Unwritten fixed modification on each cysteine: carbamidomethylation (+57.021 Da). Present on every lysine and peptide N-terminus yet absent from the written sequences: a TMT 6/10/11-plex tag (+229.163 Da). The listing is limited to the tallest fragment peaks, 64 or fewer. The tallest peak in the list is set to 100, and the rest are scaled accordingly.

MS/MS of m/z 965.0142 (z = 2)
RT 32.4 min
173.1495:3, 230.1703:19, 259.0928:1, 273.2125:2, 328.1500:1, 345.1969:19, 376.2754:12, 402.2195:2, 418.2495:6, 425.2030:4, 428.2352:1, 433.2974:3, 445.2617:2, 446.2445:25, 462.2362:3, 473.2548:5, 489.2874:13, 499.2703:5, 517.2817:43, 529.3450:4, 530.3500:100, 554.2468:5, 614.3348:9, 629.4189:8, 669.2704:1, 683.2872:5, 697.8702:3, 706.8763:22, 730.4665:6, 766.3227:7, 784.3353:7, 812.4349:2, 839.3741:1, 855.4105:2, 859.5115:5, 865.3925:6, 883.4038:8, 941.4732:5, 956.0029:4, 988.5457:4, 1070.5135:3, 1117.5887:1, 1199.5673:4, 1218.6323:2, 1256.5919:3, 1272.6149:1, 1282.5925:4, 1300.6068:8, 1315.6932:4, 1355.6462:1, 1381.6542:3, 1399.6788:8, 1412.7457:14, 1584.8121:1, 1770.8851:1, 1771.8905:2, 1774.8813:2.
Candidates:
1. N(deam)TAPPTEEETVPGK, 99%
Modifications: deamidation on N1 | Monoisotopic mass: 1928.0144 Da | Precursor mass error: -0.3 ppm | Share of listed intensity explained: 85% | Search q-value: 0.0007 | Measured neutral mass: 1928.014 Da | Stretches of unproven order: none
Identified fragments: 376.2754 -> y1 | 433.2974 -> y2 | 530.3500 -> y3 | 629.4189 -> y4 | 730.4665 -> y5 | 859.5115 -> y6 | 988.5457 -> y7 | 1117.5887 -> y8 | 1218.6323 -> y9 | 1315.6932 -> y10 | 1412.7457 -> y11 | 706.8763 -> y11^2 | 345.1969 -> b1 | 446.2445 -> b2 | 517.2817 -> b3 | 614.3348 -> b4 | 812.4349 -> b6 | 941.4732 -> b7 | 1070.5135 -> b8 | 1199.5673 -> b9 | 1300.6068 -> b10 | 1399.6788 -> b11 | 697.8702 -> y11-18^2 | 428.2352 -> b2-18 | 499.2703 -> b3-18 | 1282.5925 -> b10-18 | 418.2495 -> a2 | 489.2874 -> a3 | 1272.6149 -> a10 | 956.0029 -> parent-18^2 | 259.0928 -> internal EE | 328.1500 -> internal PTE | 425.2030 -> internal PPTE | 554.2468 -> internal PPTEE | 683.2872 -> internal PPTEEE | 230.1703 -> cleaved tag

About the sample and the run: The material is from Rattus norvegicus. The protein sample was treated with trypsin for digestion. Instrument: Q Exactive (fragmentation by HCD).